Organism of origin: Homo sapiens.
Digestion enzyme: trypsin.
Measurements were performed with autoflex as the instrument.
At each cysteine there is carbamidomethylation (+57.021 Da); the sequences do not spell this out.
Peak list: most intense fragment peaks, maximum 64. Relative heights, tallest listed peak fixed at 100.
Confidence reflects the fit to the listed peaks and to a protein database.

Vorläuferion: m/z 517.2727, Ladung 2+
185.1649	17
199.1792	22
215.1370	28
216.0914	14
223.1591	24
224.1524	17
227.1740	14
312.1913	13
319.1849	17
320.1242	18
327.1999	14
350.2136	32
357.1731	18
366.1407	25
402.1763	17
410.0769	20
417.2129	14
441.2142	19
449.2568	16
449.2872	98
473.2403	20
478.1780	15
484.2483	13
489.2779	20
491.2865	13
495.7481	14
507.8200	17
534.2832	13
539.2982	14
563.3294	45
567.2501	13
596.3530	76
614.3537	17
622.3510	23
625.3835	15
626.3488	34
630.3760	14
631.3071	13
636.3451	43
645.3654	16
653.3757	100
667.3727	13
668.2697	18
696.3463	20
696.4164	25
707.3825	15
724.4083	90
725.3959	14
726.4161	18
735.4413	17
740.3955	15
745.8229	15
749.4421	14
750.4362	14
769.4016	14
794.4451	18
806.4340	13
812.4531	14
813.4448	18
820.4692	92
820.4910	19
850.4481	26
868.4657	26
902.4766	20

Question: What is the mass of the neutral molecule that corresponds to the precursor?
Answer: By the relation M = (m/z − 1.00728) × 2, M is 1032.531 Da.

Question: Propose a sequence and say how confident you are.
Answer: {"LVHVFGAGFS": "fairly confident, 95%"}

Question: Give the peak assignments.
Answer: 350.2136 [b3] | 449.2872 [b4] | 596.3530 [b5] | 653.3757 [b6] | 724.4083 [b7] | 567.2501 [y6-H2O] | 185.1649 [a2] | 625.3835 [a6] | 696.4164 [a7]

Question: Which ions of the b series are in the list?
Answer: b3, b4, b5, b6 and b7.

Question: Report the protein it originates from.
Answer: Fibrocystin (PKHD1, P08F94), residues 1752 to 1761.

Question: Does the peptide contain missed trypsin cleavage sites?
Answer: None.

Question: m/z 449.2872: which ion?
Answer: The peak at m/z 449.2872 is assigned to b4, which represents the first 4 residues (LVHV), charge 1+.